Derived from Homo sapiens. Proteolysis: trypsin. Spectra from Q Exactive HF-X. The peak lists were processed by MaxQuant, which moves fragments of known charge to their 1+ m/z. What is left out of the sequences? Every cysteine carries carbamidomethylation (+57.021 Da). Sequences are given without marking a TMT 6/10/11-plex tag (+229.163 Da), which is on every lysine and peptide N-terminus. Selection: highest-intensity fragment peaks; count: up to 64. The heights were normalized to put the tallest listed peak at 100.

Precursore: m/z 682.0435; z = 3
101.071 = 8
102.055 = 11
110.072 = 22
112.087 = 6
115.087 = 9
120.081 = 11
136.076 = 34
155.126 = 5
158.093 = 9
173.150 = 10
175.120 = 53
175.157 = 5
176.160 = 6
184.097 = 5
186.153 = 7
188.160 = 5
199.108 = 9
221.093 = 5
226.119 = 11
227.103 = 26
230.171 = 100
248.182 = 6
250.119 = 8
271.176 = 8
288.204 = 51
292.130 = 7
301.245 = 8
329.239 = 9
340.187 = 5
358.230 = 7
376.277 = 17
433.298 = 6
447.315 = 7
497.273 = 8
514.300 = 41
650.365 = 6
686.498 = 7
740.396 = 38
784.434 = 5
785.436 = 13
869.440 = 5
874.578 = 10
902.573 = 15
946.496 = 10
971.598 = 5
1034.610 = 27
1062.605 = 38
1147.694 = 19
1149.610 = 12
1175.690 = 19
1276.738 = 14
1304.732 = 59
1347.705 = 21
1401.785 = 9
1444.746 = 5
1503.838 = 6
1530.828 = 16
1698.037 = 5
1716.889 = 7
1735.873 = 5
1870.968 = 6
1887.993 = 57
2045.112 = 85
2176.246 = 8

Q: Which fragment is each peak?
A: 102.06 is imm. E | 112.09 is imm. R-NH3 | 158.09 is y1-NH3 | 175.12 is y1 | 230.17 is whole tag | 271.18 is y2-NH3 | 288.20 is y2 | 301.25 is a1 | 329.24 is b1 | 340.19 is LEP internal | 497.27 is y4-NH3 | 514.30 is y4 | 686.50 is b2 | 740.40 is y6 | 869.44 is y7 | 874.58 is a4 | 902.57 is b4 | 1034.61 is a5 | 1062.61 is b5 | 1147.69 is a6 | 1175.69 is b6 | 1276.74 is a7 | 1304.73 is b7 | 1401.79 is b8 | 1530.83 is b9

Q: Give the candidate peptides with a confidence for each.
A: VKSECLEPEPELR, 0.99

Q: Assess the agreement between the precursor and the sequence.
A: With a calculated m/z of 682.0432, the error comes to +0.5 ppm.